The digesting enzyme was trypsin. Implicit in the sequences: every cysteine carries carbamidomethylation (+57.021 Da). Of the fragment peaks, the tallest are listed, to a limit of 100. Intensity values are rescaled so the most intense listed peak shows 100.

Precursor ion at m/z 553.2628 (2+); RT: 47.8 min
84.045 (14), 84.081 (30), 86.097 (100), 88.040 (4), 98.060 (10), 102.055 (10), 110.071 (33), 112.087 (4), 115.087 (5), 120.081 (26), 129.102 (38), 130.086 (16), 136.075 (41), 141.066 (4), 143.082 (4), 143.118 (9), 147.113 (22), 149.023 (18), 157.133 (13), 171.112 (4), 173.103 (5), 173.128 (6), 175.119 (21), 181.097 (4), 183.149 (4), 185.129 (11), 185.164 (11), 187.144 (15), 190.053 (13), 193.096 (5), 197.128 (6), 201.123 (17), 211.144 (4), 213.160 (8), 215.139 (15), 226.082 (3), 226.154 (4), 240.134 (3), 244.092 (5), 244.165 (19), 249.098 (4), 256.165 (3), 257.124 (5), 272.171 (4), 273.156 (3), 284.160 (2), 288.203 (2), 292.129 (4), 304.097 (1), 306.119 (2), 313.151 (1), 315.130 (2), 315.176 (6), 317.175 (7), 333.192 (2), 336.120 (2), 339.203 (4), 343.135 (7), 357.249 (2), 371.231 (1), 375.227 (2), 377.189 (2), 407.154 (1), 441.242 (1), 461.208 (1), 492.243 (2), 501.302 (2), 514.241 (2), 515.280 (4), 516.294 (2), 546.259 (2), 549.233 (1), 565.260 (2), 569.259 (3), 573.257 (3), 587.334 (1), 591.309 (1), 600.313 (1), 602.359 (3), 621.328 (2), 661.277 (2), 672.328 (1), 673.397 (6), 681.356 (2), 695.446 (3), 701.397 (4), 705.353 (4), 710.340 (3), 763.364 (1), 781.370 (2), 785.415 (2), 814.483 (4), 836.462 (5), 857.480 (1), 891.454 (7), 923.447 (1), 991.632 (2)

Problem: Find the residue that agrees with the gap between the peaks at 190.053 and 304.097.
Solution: Difference 114.044, in line with asparagine (N) (residue mass 114.043).

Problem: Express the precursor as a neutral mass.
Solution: 1104.511 Da, i.e. (m/z − 1.00728) × 2.

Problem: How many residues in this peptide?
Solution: The peptide has 10 residues.

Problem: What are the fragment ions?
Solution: y1+ +K at 147.113; y2+ +P at 244.165; y3+ +L at 357.249; y5+ +GS at 501.302; b1+ +(ac)-M(ox) at 190.053; b2+ +N at 304.097; y1-H2O+ at 129.102; y1-NH3+ at 130.086; y2-H2O+ at 226.154; int NEA at 315.130; immonium E-H2O at 84.045; immonium K-NH3 at 84.081; immonium L/I at 86.097; immonium E at 102.055

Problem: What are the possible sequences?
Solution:
1. (ac)-M(ox)NEATGSLPK, probability 99%

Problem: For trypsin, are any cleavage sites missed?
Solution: None present.

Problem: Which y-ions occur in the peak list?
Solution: y1, y2, y3 and y5.

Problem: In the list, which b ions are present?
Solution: b1 and b2.

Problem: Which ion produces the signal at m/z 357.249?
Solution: At m/z 357.249 the ion is y3+, which denotes the last 3 residues (LPK), charge 1+.